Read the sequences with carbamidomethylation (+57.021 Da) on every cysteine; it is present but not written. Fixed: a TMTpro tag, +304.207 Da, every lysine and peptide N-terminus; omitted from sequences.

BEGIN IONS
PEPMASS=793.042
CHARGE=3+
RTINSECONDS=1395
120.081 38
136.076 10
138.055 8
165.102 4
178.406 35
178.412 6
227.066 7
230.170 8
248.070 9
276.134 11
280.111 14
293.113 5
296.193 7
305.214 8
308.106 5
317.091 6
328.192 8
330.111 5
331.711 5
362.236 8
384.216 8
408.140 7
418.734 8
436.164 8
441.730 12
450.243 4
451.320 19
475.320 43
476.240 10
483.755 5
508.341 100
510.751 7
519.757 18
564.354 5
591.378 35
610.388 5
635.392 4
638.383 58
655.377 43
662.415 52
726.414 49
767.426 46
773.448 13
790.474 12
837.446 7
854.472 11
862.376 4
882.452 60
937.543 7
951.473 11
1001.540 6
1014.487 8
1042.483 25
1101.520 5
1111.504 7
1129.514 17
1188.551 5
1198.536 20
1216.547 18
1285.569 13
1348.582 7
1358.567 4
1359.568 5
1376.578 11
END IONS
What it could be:
- GLYEDCSSCFQAM(ox)GK, probability 0.99
Modified residues: oxidation on M13 | Backbone bonds with an ion: 14 of 14 | Protein's organism: Homo sapiens | Precursor neutral mass: 2376.104 Da
Matched peaks: 451.320 is y1 +K; 508.341 is y2 +G; 655.377 is y3 +M(ox); 328.192 is y3++; 726.414 is y4 +A; 854.472 is y5 +Q; 1001.540 is y6 +F; 362.236 is b1 +G; 475.320 is b2 +L; 638.383 is b3 +Y; 767.426 is b4 +E; 882.452 is b5 +D; 1042.483 is b6 +C; 1129.514 is b7 +S; 1216.547 is b8 +S; 1376.578 is b9 +C; 591.378 is y3-CH4SO; 296.193 is y3-CH4SO++; 662.415 is y4-CH4SO; 790.474 is y5-CH4SO; 837.446 is y5-NH3; 937.543 is y6-CH4SO; 1111.504 is b7-H2O; 1198.536 is b8-H2O; 1358.567 is b9-H2O; 610.388 is a3; 1014.487 is a6; 1101.520 is a7; 1188.551 is a8; 1348.582 is a9; 248.070 is int. CS; 276.134 is int. FQ; 280.111 is int. CF-CO; 293.113 is int. YE; 308.106 is int. CF; 408.140 is int. YED; 436.164 is int. CFQ; 120.081 is immonium F; 136.076 is immonium Y; 305.214 is intact tag; 1359.568 is b9-H2O iso1

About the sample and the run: Sample source (organism): Homo sapiens. The enzyme used for digestion was trypsin. Instrument: Orbitrap Fusion Lumos, HCD.